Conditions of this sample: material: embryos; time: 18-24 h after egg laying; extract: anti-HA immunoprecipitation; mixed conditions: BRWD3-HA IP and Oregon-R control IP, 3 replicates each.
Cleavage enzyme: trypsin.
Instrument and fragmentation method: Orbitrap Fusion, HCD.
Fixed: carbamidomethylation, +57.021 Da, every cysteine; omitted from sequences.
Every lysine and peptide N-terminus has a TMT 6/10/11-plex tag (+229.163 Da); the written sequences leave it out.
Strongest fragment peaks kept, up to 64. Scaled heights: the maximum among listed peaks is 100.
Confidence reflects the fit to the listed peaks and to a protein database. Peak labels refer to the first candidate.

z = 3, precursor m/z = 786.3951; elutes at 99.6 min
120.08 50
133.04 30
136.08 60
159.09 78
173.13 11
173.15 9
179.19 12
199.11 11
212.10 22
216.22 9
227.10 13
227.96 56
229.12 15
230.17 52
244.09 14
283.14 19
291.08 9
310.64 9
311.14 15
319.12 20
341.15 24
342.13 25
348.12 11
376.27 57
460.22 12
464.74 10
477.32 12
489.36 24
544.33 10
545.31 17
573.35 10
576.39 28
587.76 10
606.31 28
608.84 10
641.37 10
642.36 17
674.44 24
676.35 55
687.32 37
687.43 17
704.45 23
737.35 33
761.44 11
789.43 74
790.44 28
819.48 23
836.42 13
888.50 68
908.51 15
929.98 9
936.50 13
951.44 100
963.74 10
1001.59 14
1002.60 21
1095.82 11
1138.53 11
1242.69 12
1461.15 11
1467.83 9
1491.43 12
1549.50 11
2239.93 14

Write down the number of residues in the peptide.
16 amino acid residues.

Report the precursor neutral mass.
2356.163 Da, obtained as 3 × (m/z − 1.00728).

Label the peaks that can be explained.
mz,ion
376.27,y1+
489.36,y2+
576.39,y3+
704.45,y4+
819.48,y5+
545.31,y8++
606.31,b3+
737.35,b4+
836.42,b5+
951.44,b6+
687.43,y4-NH3+
120.08,F immonium
159.09,W immonium
230.17,whole tag

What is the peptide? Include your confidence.
FNDMVDWMNGVDQSLK
Conf.: secure

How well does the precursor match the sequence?
A theoretical m/z of 786.3939 puts the error at +1.6 ppm.